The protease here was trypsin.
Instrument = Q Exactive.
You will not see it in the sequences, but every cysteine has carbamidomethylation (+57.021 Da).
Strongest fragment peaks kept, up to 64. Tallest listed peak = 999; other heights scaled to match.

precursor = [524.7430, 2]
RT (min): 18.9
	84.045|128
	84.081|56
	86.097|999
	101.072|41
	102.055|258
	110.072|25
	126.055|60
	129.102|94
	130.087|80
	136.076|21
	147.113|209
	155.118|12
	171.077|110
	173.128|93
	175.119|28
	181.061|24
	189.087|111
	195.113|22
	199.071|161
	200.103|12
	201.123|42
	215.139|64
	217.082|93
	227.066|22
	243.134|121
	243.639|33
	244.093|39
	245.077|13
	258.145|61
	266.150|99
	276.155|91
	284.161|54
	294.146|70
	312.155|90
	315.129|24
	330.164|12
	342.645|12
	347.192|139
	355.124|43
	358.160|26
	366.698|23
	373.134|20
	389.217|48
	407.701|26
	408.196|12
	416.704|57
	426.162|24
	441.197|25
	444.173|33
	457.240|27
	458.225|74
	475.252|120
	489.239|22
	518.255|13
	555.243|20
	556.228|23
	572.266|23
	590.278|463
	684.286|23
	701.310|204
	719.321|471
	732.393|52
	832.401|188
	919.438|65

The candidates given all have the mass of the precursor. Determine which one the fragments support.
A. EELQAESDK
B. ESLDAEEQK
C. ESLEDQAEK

C, i.e. ESLEDQAEK.

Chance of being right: 0.99
Fragment matches: {"84.045": "immonium E-H2O", "84.081": "immonium K-NH3", "86.097": "immonium L/I", "101.072": "immonium Q", "102.055": "a1", "129.102": "y1-H2O", "130.087": "y1-NH3", "147.113": "y1", "173.128": "internal-SL-CO", "189.087": "a2", "199.071": "b2-H2O", "200.103": "internal-QA", "201.123": "internal-SL", "215.139": "internal-LE-CO", "217.082": "b2", "227.066": "internal-ED-H2O", "243.134": "internal-LE", "244.093": "internal-DQ", "245.077": "internal-ED", "258.145": "y2-H2O", "276.155": "y2", "312.155": "b3-H2O", "315.129": "internal-DQA", "330.164": "b3", "347.192": "y3", "355.124": "internal-EDQ-H2O", "358.160": "internal-LED", "373.134": "internal-EDQ", "407.701": "y7-H2O++", "408.196": "y7-NH3++", "416.704": "y7++", "441.197": "b4-H2O", "444.173": "internal-EDQA", "457.240": "y4-H2O", "458.225": "y4-NH3", "475.252": "y4", "556.228": "b5-H2O", "572.266": "y5-H2O", "590.278": "y5", "684.286": "b6-H2O", "701.310": "y6-H2O", "719.321": "y6", "832.401": "y7", "919.438": "y8"}